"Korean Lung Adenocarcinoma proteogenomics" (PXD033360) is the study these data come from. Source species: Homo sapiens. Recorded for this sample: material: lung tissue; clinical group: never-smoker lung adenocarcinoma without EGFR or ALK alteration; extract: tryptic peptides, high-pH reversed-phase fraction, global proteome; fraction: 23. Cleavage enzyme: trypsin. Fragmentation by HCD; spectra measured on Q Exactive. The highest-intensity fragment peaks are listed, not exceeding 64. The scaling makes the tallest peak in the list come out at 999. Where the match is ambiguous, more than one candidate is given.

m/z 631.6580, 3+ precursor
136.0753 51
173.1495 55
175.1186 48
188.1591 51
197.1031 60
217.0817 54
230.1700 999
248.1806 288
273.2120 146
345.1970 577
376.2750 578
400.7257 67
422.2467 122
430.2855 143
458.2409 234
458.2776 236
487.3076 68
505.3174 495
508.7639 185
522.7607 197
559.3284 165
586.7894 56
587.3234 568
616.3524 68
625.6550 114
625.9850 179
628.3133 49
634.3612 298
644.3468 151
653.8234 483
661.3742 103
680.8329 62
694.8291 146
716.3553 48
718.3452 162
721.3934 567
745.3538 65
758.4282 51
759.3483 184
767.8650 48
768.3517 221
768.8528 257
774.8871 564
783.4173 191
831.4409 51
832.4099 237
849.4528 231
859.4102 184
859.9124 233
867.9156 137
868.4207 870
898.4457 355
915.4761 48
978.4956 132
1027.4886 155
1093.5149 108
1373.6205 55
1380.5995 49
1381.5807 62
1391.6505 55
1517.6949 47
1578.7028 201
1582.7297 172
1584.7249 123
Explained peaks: 376.2750 y1 +K[+229.1629]; 505.3174 y2 +E; 634.3612 y3 +E; 721.3934 y4 +S; 849.4528 y5 +Q; 978.4956 y6 +E; 1093.5149 y7 +D; 653.8234 y9++ +GR; 718.3452 y10++ +Q[+0.9840]; 774.8871 y11++ +L; 345.1970 b1 +[+229.1629]-D; 458.2776 b2 +L; 587.3234 b3 +Q[+0.9840]; 644.3468 b4 +G; 400.7257 b5++ +R; 915.4761 b6 +D; 458.2409 b6++; 522.7607 b7++ +E; 586.7894 b8++ +Q; 694.8291 b10++ +SE; 1517.6949 b11 +E; 759.3483 b11++; 487.3076 y2-H2O; 616.3524 y3-H2O; 831.4409 y5-H2O; 783.4173 b5-NH3; 898.4457 b6-NH3; 1027.4886 b7-NH3; 430.2855 a2; 559.3284 a3; 625.6550 parent-H2O+++; 625.9850 parent-NH3+++; 217.0817 int SE; 230.1700 whole tag
Candidate: [+229.1629]-DLQ[+0.9840]GRDEQSEEK[+229.1629] (prob. 99%)
Chemical formula: C72[13C]8H131N19[15N]2O31
Theoretical neutral mass: 1891.9529 Da
Precursor mass error: -0.4 ppm
Intensity explained: 67%
Bond coverage: 11 of 11
Protein: Myosin-9 (MYH9, P35579)
Neutral mass: 1891.952 Da
Order taken from the database: none